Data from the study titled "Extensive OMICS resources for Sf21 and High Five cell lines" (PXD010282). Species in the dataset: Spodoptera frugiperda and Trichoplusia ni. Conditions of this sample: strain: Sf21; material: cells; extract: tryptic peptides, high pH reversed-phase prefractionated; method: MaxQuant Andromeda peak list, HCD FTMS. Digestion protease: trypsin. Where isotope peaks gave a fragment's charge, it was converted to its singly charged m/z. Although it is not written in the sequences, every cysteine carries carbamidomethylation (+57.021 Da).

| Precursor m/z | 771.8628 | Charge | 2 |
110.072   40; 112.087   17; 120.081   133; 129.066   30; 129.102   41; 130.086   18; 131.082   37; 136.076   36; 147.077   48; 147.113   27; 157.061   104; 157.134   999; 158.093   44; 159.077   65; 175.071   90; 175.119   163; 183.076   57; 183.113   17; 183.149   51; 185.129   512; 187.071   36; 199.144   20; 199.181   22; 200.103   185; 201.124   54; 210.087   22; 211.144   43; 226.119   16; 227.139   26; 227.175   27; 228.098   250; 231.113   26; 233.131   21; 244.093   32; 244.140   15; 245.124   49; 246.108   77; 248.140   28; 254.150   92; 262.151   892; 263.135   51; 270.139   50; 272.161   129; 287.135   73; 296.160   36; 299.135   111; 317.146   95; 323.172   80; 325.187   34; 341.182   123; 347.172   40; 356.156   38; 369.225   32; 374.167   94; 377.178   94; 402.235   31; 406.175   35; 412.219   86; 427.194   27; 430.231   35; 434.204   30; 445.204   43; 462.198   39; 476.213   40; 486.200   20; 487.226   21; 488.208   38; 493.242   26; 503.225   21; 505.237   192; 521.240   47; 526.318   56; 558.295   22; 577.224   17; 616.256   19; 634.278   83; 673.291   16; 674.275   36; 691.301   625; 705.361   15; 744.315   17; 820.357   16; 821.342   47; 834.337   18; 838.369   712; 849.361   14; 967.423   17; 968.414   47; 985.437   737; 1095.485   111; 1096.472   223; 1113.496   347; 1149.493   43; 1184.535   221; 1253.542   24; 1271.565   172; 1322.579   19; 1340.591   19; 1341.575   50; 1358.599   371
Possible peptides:
#1 AISSAQFFGEQDSR, confident
Modifications: none
Formula: C66H99N19O24
Theoretical neutral mass: 1541.7110 Da
Precursor error: +0.0 ppm
Matched intensity: 85%
Backbone bonds with an ion: 12 of 13
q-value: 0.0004
Order taken from the database: A1-I2
What each peak is: {"175.119": "y1 +R", "262.151": "y2 +S", "377.178": "y3 +D", "505.237": "y4 +Q", "634.278": "y5 +E", "691.301": "y6 +G", "838.369": "y7 +F", "985.437": "y8 +F", "1113.496": "y9 +Q", "1184.535": "y10 +A", "1271.565": "y11 +S", "1358.599": "y12 +S", "185.129": "b2 +AI", "272.161": "b3 +S", "430.231": "b5 +SA", "705.361": "b7 +QF", "158.093": "y1-NH3", "244.140": "y2-H2O", "245.124": "y2-NH3", "487.226": "y4-H2O", "488.208": "y4-NH3", "673.291": "y6-H2O", "674.275": "y6-NH3", "820.357": "y7-H2O", "821.342": "y7-NH3", "967.423": "y8-H2O", "968.414": "y8-NH3", "1095.485": "y9-H2O", "1096.472": "y9-NH3", "1340.591": "y12-H2O", "1341.575": "y12-NH3", "254.150": "b3-H2O", "341.182": "b4-H2O", "412.219": "b5-H2O", "157.134": "a2", "402.235": "a5", "131.082": "internal-SA-CO", "147.077": "internal-SS-CO", "157.061": "internal-SS-H2O", "159.077": "internal-SA", "175.071": "internal-SS", "183.113": "internal-IS-H2O", "187.071": "internal-GE", "200.103": "internal-AQ", "201.124": "internal-IS", "228.098": "internal-SSA-H2O", "244.093": "internal-QD", "246.108": "internal-SSA", "287.135": "internal-SAQ", "347.172": "internal-AQF", "374.167": "internal-SSAQ", "434.204": "internal-SAQF", "462.198": "internal-FGEQ", "112.087": "Imm-R-NH3", "120.081": "Imm-F"}